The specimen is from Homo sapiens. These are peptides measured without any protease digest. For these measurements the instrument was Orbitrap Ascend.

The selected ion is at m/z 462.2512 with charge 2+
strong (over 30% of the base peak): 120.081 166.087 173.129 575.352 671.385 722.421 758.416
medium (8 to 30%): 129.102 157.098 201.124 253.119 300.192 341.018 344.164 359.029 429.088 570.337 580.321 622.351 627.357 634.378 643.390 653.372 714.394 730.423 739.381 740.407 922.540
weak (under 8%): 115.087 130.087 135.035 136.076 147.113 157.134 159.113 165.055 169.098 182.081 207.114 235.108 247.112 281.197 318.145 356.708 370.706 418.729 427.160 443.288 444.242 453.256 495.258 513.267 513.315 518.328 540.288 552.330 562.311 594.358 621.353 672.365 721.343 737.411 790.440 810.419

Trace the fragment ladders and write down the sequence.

The precursor ion at m/z 462.2512 carries charge 2+, so its neutral mass is 922.488 Da.

Beginning at water plus a proton (19.018), read the y ions from the C-terminus:
y1 166.087: +147.069 = F
y2 253.119: +87.032 = S
y(n) 739.381: +486.262 = a gap (residues unknown)
y(n) 810.419: +71.038 = A
Gap between the last y ion and the whole peptide (MH+): 113.08 = L/I

The b series is read from the N-terminus and starts from a proton (1.007):
b(n) 513.315: +512.308 = a gap (residues unknown)
b(n) 570.337: +57.022 = G
b(n) 671.385: +101.048 = T
b(n) 758.416: +87.031 = S
Beyond the last b ion, up to the whole peptide (MH+, less water): 147.07 = F

Given the precursor mass, the b ion at 513.315 and the y ion at 739.381 break bonds that are 328.19 apart: a gap (residues unknown)

These steps get as far as LA<328.19>GTSF, leaving the gaps open. Each L may be isoleucine.

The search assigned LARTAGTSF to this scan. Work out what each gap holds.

- RTA: calculated 328.186, observed 328.19
Whole peptide: calculated 922.487 Da, measured 922.488.

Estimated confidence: near certain, 99%
Annotation: 166.09: y1 +F, 253.12: y2 +S, 739.38: y7, 810.42: y8 +A, 513.32: b5, 570.34: b6 +G, 671.39: b7 +T, 758.42: b8 +S, 235.11: y2-18, 552.33: b6-18, 653.37: b7-18, 740.41: b8-18, 370.71: b8-18^2, 157.13: a2, 643.39: a7, 730.42: a8, 120.08: imm. F